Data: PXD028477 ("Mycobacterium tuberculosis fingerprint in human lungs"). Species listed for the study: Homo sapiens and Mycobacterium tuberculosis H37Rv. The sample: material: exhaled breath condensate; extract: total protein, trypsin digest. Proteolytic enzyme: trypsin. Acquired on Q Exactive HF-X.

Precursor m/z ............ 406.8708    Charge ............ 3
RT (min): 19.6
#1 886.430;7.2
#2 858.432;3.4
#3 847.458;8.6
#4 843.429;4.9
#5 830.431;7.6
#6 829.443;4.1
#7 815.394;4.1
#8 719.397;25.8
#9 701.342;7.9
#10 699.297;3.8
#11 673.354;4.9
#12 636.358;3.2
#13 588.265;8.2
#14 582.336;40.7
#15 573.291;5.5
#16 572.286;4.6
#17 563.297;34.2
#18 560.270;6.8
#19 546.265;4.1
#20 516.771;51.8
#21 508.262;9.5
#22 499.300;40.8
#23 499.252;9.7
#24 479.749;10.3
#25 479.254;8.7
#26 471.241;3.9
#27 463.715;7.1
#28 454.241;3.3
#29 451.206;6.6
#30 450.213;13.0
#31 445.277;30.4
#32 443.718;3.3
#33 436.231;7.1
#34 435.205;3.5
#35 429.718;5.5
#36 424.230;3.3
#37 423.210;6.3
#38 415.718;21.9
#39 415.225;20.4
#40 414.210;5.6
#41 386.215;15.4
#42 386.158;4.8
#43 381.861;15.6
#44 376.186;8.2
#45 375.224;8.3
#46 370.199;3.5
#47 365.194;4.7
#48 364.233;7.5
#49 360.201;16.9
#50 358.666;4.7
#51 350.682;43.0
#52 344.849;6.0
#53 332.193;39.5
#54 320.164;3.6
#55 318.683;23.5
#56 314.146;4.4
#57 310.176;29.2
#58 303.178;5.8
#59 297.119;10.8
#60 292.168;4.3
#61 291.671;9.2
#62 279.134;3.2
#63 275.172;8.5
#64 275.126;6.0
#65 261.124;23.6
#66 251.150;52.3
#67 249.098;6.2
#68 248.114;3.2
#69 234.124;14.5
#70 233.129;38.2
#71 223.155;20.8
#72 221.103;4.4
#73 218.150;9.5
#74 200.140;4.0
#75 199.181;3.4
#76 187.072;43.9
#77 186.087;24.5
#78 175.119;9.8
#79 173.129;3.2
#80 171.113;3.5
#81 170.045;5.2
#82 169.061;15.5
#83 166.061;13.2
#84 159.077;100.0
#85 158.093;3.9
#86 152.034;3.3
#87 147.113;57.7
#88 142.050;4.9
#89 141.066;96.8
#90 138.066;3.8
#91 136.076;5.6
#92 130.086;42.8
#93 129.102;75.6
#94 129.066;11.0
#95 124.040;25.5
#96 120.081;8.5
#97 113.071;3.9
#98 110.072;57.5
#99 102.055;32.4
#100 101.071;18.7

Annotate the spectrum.
101.071 (imm(Q)); 102.055 (imm(E)); 110.072 (imm(H)); 129.102 (y1-H2O); 130.086 (y1-NH3); 147.113 (y1); 159.077 (a2); 169.061 (b2-H2O); 186.087 (internal-GGA); 187.072 (b2); 200.140 (y2-H2O); 218.150 (y2); 275.172 (y3); 291.671 (y6^2); 314.146 (internal-GQQ); 332.193 (y4); 344.849 (y10^3); 360.201 (y7^2); 365.194 (internal-HLGG); 415.718 (y8-NH3^2); 424.230 (y8^2); 435.205 (b8-H2O^2); 445.277 (y5); 451.206 (internal-GQQH); 463.715 (b9-H2O^2); 479.749 (y9-NH3^2); 508.262 (y10-NH3^2); 516.771 (y10^2); 572.286 (y11-H2O^2); 582.336 (y6); 719.397 (y7); 830.431 (y8-NH3); 847.458 (y8)

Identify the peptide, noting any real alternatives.
* GEGQQHHLGGAK, 0.99